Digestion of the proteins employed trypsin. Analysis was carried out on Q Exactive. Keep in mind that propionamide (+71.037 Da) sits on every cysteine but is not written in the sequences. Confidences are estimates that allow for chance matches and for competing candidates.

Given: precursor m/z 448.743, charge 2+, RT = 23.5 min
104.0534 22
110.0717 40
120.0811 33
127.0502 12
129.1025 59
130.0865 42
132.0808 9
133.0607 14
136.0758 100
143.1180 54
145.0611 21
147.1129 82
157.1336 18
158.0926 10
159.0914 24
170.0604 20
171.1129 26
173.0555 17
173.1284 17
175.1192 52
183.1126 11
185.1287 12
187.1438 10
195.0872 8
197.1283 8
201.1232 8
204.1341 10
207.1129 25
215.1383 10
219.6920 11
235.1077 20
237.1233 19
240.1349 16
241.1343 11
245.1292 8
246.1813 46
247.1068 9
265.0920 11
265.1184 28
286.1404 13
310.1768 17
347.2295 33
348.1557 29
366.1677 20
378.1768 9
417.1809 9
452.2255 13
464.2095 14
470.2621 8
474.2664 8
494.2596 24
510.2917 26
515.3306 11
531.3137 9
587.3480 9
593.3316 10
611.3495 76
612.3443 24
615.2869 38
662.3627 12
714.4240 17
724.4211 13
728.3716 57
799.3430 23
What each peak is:
  147.1129 y1 +K
  246.1813 y2 +V
  347.2295 y3 +T
  510.2917 y4 +Y
  724.4211 y6 +LT
  173.0555 b2 +DG
  286.1404 b3 +L
  129.1025 y1-H2O
  130.0865 y1-NH3
  593.3316 y5-H2O
  145.0611 a2
  348.1557 int TYT-H2O
  366.1677 int TYT
  136.0758 imm(Y)
Sequence: DGLTYTVK - 0.99
Formula: C40H65N9O14; Measured neutral mass: 895.471 Da; Order not shown by the fragments: D1-G2